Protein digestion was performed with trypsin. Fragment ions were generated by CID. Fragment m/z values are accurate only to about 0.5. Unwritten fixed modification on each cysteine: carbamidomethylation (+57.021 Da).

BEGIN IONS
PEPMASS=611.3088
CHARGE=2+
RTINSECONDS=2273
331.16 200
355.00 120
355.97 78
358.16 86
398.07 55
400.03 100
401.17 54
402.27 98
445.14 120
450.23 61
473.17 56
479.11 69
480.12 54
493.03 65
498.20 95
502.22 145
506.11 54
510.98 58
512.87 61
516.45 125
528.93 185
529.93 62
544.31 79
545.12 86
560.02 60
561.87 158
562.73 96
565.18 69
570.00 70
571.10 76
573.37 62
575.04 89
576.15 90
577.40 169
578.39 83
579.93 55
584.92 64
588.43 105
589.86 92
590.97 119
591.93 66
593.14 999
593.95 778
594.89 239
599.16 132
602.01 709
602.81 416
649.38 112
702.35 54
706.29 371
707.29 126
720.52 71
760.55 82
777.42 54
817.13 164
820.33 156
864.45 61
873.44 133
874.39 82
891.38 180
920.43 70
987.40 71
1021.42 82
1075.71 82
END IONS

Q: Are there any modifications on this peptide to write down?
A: No reportable modification.

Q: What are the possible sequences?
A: SFNTDLAAAPSK
How sure: confident, 99%
Also possible: nothing close

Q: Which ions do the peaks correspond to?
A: 331.16: y3; 402.27: y4; 450.23: b4; 473.17: y5; 544.31: y6; 565.18: b5; 602.01: precursor-H2O²⁺; 820.33: b8; 873.44: y9; 891.38: b9; 987.40: y10

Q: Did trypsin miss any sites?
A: No site was missed.